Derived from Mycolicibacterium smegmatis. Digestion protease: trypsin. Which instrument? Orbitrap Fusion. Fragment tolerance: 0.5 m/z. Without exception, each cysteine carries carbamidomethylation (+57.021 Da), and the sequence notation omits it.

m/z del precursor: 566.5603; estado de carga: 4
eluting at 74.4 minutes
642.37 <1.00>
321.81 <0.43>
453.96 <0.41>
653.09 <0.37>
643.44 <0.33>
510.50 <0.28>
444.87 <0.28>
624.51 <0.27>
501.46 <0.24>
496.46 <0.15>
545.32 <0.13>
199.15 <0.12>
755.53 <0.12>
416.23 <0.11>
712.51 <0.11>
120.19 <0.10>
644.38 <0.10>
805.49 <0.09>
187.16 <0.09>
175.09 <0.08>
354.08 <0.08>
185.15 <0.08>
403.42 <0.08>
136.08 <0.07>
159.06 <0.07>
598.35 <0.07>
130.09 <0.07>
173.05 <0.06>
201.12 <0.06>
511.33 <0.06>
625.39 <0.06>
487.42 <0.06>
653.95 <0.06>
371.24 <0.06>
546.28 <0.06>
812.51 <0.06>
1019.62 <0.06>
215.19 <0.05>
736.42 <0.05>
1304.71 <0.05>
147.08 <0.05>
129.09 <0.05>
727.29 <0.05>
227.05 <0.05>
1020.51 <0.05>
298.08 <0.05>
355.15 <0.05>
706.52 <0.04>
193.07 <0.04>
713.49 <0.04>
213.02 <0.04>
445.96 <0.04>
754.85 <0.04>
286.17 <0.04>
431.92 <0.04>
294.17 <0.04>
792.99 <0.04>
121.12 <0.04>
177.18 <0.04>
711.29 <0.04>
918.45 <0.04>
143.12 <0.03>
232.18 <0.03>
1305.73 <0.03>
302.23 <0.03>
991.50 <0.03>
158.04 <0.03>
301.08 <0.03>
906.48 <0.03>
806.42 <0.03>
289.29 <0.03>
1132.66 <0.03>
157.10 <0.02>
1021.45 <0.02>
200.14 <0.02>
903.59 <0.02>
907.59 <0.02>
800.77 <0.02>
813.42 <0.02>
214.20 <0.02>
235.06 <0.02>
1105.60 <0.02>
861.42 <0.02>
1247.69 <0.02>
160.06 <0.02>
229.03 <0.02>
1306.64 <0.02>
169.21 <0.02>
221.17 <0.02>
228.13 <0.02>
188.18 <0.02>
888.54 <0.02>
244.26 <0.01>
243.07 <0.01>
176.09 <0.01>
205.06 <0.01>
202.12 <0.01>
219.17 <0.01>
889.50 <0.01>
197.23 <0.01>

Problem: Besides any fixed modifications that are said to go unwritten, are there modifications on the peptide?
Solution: None.

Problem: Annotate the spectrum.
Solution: 120.19 = Imm-F; 157.10 = y1-H2O; 175.09 = y1; 187.16 = a2; 215.19 = b2; 321.81 = y5(2+); 371.24 = b3; 416.23 = y3; 444.87 = b8-H2O(2+); 453.96 = b8(2+); 501.46 = b9-H2O(2+); 510.50 = b9(2+); 545.32 = y4; 546.28 = y4 isotope; 624.51 = b11(2+); 642.37 = y5; 643.44 = y5 isotope; 653.09 = b12(2+); 755.53 = y6; 805.49 = b7; 806.42 = b7 isotope; 812.51 = y7; 813.42 = y7 isotope; 906.48 = b8; 907.59 = b8 isotope; 1019.62 = b9; 1020.51 = b9 isotope; 1132.66 = b10; 1247.69 = b11; 1304.71 = b12; 1305.73 = b12 isotope

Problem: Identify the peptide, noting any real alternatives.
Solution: TLRPHAETLIDGFGIPEQLR
Probability correct: 99%